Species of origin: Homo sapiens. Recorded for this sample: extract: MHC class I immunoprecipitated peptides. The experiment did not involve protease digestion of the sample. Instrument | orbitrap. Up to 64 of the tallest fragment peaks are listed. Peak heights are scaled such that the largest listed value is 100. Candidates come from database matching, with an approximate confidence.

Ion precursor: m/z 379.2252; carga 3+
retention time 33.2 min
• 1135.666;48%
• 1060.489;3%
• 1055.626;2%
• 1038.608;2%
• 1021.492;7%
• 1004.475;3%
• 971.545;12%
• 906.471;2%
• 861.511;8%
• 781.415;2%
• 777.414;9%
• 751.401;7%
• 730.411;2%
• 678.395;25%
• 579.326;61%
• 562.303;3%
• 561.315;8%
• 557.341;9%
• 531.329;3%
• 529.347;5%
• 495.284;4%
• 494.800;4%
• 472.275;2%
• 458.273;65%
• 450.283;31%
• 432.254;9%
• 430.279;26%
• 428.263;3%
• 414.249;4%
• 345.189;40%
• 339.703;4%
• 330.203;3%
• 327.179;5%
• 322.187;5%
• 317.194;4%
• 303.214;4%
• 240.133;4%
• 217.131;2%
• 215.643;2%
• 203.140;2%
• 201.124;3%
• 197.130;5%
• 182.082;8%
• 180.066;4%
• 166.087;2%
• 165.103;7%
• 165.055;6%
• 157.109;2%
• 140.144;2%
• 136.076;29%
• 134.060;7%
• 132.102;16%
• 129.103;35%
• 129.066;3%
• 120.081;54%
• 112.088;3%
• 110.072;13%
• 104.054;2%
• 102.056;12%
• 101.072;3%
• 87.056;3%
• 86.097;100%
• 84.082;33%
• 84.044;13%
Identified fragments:
mz,ion
166.087,y1 +F
322.187,y2 +R
450.283,y3 +K
579.326,y4 +E
678.395,y5 +V
339.703,y5(2+)
345.189,b3 +RTS
458.273,b4 +I
557.341,b5 +V
217.131,y3-NH3(2+)
561.315,y4-H2O
562.303,y4-NH3
327.179,b3-H2O
317.194,a3
430.279,a4
529.347,a5
1135.666,parent
201.124,int SI
414.249,int EKR
84.044,Imm-E-H2O
84.082,Imm-K-NH3
86.097,Imm-L/I
102.056,Imm-E
112.088,Imm-R-NH3
120.081,Imm-F
Proposed peptide: RTSIVEKRF, probability 99%
PTMs: none | Molecular formula: C50H86N16O14 | Matched intensity: 70% | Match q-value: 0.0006 | Species: Homo sapiens | Precursor neutral mass: 1134.654 Da | Stretches of unproven order: R1-S3